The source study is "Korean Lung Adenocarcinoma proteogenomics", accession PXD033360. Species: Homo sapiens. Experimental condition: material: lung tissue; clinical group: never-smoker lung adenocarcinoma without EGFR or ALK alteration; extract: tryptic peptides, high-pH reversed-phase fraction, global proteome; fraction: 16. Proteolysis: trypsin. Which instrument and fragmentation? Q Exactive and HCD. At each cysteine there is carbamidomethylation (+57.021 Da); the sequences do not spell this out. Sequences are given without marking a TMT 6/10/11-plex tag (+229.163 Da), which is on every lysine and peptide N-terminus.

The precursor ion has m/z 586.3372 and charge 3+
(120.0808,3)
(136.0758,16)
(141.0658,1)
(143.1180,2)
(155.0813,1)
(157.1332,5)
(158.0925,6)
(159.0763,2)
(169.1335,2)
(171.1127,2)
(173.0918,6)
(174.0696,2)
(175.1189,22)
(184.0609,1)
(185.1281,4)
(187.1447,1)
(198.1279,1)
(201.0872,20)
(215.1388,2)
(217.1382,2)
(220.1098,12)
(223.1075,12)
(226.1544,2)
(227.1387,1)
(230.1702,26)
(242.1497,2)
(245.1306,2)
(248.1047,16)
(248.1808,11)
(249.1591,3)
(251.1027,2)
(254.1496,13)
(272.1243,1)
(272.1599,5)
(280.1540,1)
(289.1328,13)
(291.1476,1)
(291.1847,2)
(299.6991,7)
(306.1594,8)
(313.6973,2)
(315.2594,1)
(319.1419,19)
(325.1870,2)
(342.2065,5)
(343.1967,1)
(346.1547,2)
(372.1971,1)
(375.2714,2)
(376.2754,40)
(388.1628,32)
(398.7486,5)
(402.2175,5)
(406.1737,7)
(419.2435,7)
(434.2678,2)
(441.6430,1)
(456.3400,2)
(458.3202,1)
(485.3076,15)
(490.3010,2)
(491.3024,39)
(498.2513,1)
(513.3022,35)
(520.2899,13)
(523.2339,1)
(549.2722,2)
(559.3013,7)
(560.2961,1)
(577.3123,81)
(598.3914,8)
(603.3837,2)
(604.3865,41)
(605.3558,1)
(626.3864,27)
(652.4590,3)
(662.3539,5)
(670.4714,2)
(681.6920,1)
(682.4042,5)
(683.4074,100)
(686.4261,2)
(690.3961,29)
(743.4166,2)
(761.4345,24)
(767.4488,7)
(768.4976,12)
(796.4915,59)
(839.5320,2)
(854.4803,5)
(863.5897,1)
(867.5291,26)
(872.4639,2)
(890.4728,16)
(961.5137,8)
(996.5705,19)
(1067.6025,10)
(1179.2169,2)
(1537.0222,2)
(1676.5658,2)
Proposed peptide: PWIGLAEALGTLMR
Confidence: 0.99
Other possibilities: -
Chemical formula: C78[13C]4H134N19[15N]O20S; Calculated monoisotopic mass: 1755.9909 Da; Intensity explained: 65%; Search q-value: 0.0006; From protein: D-3-phosphoglycerate dehydrogenase (PHGDH, O43175); Residues the ladder does not order: P1-W2
Identified fragments: y1 at 175.1189; y2 at 306.1594; y3 at 419.2435; y4 at 520.2899; y5 at 577.3123; y6 at 690.3961; y7 at 761.4345; y8 at 890.4728; y9 at 961.5137; b2 at 513.3022; b3 at 626.3864; b4 at 683.4074; b5 at 796.4915; b6 at 867.5291; b7 at 996.5705; b8 at 1067.6025; y1-NH3 at 158.0925; y2-NH3 at 289.1328; y3-NH3 at 402.2175; y5-H2O at 559.3013; y5-H2O++ at 280.1540; y7-H2O at 743.4166; y8-H2O at 872.4639; a2 at 485.3076; a3 at 598.3914; a5 at 768.4976; a6 at 839.5320; internal GT-H2O at 141.0658; internal IG-CO at 143.1180; internal LA-CO at 157.1332; internal GT at 159.0763; internal IG at 171.1127; internal AE-CO at 173.0918; internal LA at 185.1281; internal TL-CO at 187.1447; internal AE at 201.0872; internal TL at 215.1388; internal LM-CO at 217.1382; internal GLA at 242.1497; internal LM at 245.1306; internal LGT-H2O at 254.1496; internal AEA at 272.1243; internal LGT at 272.1599; internal ALGT at 343.1967; intact tag at 230.1702